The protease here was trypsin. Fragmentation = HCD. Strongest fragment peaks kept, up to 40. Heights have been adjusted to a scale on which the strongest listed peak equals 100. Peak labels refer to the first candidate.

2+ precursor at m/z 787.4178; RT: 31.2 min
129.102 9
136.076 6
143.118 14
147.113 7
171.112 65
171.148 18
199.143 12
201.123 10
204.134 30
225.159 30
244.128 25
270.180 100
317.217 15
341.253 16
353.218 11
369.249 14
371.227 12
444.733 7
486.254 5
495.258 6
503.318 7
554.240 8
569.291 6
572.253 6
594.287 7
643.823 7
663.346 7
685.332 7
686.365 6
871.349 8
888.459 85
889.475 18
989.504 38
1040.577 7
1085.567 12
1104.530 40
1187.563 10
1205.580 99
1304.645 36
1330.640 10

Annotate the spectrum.
147.113 -> y1 | 204.134 -> y2 | 317.217 -> y3 | 503.318 -> y5 | 663.346 -> y6 | 888.459 -> y8 | 444.733 -> y8++ | 989.504 -> y9 | 495.258 -> y9++ | 1104.530 -> y10 | 1205.580 -> y11 | 1304.645 -> y12 | 171.112 -> b2 | 270.180 -> b3 | 369.249 -> b4 | 686.365 -> b7 | 129.102 -> y1-H2O | 486.254 -> y9-H2O++ | 1187.563 -> y11-H2O | 594.287 -> y11-H2O++ | 643.823 -> y12-H2O++ | 143.118 -> a2 | 341.253 -> a4 | 171.148 -> int(VV-CO) | 199.143 -> int(VV) | 201.123 -> int(VT) | 371.227 -> int(AVVT) | 572.253 -> int(PQC(cam)SV) | 685.332 -> int(PQC(cam)SVI)

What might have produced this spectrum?
VAVVTDTPQC(cam)SVIGK
Reliability: 0.99
Next best: none